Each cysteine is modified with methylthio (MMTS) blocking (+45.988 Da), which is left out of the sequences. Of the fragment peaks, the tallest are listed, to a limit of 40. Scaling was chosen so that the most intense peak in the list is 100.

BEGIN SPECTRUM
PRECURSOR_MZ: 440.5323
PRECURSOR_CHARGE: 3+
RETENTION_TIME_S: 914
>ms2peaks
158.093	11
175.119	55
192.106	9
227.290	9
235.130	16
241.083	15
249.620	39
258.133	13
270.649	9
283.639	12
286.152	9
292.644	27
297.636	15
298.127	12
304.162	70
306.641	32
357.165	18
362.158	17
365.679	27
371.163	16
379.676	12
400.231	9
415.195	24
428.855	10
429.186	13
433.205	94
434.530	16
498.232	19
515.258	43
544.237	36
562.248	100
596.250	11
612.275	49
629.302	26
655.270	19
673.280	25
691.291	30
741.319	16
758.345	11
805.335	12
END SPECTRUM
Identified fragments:
175.12 y(1) +R
304.16 y(2) +E
433.21 y(3) +E
562.25 y(4) +E
691.29 y(5) +E
805.34 y(6) +N
596.25 y(9)^2+ +RDD
400.23 b(3) +KRD
515.26 b(4) +D
258.13 b(4)^2+
629.30 b(5) +N
758.35 b(6) +E
379.68 b(6)^2+
158.09 y(1)-NH3
286.15 y(2)-H2O
415.20 y(3)-H2O
544.24 y(4)-H2O
673.28 y(5)-H2O
192.11 b(3)-NH3^2+
498.23 b(4)-NH3
249.62 b(4)-NH3^2+
612.28 b(5)-NH3
306.64 b(5)-NH3^2+
741.32 b(6)-NH3
371.16 b(6)-NH3^2+
434.53 precursor-H2O^3+
Leading candidate: KRDDNEEEER - confident, 99%
Formula: C50H82N18O24 | Calculated mass: 1318.5749 Da | Error: +0.1 ppm | Matched intensity: 78% | Bond coverage: 8 of 9 | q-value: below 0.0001 | Source protein: Probable disease resistance protein At5g45490 (At5g45490, Q9FHI7) | Residues: 40-49 | Neutral mass: 1318.575 Da | Order not fixed by the main ion series: R2-D3

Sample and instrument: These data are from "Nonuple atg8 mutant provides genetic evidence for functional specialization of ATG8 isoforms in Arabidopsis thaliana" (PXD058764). The material is from Arabidopsis thaliana. The enzyme used for digestion was trypsin. For these measurements the instrument was Orbitrap Exploris 480 and fragmentation was done by HCD.